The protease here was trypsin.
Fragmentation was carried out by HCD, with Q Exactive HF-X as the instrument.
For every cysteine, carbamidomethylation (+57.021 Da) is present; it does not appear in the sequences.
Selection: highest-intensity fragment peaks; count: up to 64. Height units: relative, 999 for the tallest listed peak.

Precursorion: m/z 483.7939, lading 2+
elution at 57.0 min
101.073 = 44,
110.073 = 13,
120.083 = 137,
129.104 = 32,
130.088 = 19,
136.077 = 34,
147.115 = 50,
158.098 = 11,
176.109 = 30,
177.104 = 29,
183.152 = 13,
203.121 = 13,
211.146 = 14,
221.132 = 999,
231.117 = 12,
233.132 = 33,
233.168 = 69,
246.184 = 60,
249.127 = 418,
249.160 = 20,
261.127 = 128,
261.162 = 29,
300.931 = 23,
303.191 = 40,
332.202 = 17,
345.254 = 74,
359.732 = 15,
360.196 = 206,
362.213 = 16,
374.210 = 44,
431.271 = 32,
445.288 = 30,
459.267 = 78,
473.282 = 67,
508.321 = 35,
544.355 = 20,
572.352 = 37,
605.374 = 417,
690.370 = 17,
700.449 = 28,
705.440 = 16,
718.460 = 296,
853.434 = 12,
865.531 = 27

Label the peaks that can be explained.
a2 = 221.132, b2 = 249.127, y5 = 605.374, y6 = 718.460, internal PYV = 360.196, F immonium = 120.083, internal PY = 261.127, b4 = 459.267, y3 = 345.254, internal FL-28 = 233.168, internal LPYV = 473.282, y2 = 246.184, y1 = 147.115, internal LPY = 374.210, y5^2 = 303.191, y4 = 508.321, Y immonium = 136.077, internal PY-28 = 233.132, a4 = 431.271, y1-18 = 129.104, internal FL = 261.162, y7 = 865.531, y1-17 = 130.088, b3 = 362.213, y6^2 = 359.732, internal LP = 211.146, internal LP-28 = 183.152, b2-18 = 231.117

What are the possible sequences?
TFLPYVVK
Match confidence: 99%

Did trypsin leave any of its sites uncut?
The peptide contains none.

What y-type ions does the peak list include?
y1, y2, y3, y4, y5, y6 and y7.